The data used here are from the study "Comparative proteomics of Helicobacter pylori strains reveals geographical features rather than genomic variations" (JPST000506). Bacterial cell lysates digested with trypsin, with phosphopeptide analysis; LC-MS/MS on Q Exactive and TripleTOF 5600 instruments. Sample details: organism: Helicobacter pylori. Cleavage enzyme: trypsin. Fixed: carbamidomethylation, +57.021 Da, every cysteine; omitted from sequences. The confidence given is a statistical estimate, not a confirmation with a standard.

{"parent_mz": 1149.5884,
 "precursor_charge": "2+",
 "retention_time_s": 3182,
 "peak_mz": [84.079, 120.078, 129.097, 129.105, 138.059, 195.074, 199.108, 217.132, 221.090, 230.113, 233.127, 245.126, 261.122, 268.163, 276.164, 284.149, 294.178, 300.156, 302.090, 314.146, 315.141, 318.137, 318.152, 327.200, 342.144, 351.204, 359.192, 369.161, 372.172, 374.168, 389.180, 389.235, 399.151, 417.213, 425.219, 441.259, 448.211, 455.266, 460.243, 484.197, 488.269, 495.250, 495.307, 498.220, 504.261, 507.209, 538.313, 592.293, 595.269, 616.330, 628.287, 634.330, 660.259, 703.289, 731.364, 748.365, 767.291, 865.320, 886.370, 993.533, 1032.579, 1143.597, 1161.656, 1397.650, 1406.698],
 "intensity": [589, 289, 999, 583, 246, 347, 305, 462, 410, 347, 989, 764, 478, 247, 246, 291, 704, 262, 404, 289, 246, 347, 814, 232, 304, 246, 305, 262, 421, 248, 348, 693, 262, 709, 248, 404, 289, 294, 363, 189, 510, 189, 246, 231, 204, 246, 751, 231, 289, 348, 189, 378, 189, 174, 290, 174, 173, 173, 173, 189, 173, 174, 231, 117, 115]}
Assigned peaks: 120.078 (imm. F), 129.105 (y1-H2O+), 294.178 (y2+), 389.180 (b3-H2O+), 441.259 (y3+), 504.261 (b4+), 538.313 (y4+), 1032.579 (y9+), 1161.656 (y10+)
Proposed sequence: DYKPYGVAQDEPAVLNPFFK
Probability correct: 0.90
Could also be: none
Mods: none
Theoretical neutral mass: 2297.1368 Da
Precursor mass error: +11.1 ppm
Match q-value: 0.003
Precursor neutral mass: 2297.162 Da
Residues whose order the peaks leave open: D1-P4, Y5-D10, P12-N16, F19-K20